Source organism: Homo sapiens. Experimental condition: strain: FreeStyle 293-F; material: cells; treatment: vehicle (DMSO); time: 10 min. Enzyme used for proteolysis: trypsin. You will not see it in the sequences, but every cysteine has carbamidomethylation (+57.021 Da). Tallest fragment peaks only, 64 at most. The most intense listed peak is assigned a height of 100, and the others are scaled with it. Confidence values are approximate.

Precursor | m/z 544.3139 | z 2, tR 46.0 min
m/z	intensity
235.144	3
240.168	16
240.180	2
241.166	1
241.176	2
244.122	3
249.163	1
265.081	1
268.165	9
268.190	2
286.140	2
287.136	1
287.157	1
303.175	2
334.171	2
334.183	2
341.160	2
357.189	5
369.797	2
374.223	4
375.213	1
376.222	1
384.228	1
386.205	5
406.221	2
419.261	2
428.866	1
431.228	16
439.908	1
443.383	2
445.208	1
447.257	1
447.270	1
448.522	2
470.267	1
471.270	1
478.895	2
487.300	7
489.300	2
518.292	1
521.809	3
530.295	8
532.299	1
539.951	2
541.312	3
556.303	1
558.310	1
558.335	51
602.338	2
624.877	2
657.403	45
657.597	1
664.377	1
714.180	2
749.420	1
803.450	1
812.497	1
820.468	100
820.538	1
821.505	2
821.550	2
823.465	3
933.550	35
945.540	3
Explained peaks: none made
Proposed peptide: no confident match
Measured neutral mass: 1086.613 Da